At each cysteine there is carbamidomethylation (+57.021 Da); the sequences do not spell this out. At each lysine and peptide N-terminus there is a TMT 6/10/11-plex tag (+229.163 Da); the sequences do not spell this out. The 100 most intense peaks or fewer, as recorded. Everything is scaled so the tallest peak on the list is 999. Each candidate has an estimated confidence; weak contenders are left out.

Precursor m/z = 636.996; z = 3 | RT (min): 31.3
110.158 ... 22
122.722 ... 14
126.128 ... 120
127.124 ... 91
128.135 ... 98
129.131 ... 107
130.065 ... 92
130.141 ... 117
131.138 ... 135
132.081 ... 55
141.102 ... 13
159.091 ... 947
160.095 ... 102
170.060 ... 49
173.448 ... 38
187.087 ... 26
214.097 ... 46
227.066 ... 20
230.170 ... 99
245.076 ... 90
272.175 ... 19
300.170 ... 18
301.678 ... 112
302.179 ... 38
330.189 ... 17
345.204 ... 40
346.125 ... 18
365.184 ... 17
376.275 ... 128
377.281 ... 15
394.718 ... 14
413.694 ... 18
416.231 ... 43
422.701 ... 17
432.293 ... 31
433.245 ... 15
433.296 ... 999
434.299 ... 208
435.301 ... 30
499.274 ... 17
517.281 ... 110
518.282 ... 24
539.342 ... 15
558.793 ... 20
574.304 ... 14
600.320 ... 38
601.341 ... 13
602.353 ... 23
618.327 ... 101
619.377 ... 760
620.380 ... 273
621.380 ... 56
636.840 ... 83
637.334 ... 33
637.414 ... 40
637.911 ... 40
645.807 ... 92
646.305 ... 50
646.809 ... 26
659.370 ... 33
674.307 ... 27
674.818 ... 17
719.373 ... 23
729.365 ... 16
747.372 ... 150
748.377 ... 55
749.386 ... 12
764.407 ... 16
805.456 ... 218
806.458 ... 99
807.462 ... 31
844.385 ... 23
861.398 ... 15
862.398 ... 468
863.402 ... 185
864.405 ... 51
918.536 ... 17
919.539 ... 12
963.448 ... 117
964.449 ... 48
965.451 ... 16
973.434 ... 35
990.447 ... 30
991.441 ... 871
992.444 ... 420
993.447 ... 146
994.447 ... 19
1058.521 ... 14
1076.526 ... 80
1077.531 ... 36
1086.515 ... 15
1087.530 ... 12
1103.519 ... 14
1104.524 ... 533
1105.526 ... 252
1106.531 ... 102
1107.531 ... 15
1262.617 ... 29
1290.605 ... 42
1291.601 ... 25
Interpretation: DATTEDELWWGK (firm)
Mods: only the fixed ones
Formula: C81[13C]8H131N17[15N]2O27
Bond coverage: 10 of 11
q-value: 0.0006
Fragment matches:
mz,ion
126.128,tag reporter
127.124,tag reporter
128.135,tag reporter
129.131,tag reporter
130.141,tag reporter
131.138,tag reporter
159.091,immonium W
160.095,immonium W iso1
227.066,ED-H2O internal
230.170,tag ion
245.076,ED internal
272.175,LW-CO internal
300.170,LW internal
301.678,y3-NH3++
302.179,y3-NH3++ iso1
346.125,TED internal
376.275,y1
377.281,y1 iso1
394.718,y4-NH3++
416.231,b2
433.296,y2
434.299,y2 iso1
435.301,y2 iso2
499.274,b3-H2O
517.281,b3
518.282,b3 iso1
600.320,b4-H2O
602.353,y3-NH3
618.327,b4
619.377,y3
620.380,y3 iso1
621.380,y3 iso2
719.373,a5
729.365,b5-H2O
747.372,b5
748.377,b5 iso1
749.386,b5 iso2
805.456,y4
806.458,y4 iso1
807.462,y4 iso2
844.385,b6-H2O
862.398,b6
863.402,b6 iso1
864.405,b6 iso2
918.536,y5
919.539,y5 iso1
963.448,a7
964.449,a7 iso1
965.451,a7 iso2
973.434,b7-H2O
991.441,b7
992.444,b7 iso1
993.447,b7 iso2
994.447,b7 iso3
1076.526,a8
1077.531,a8 iso1
1086.515,b8-H2O
1104.524,b8
1105.526,b8 iso1
1106.531,b8 iso2
1107.531,b8 iso3
1290.605,b9
1291.601,b9 iso1

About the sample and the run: The sample was taken from Arabidopsis thaliana. Recorded for this sample: material: seedling. Proteins were proteolysed with trypsin. Precursors were fragmented using HCD; instrument: Q Exactive.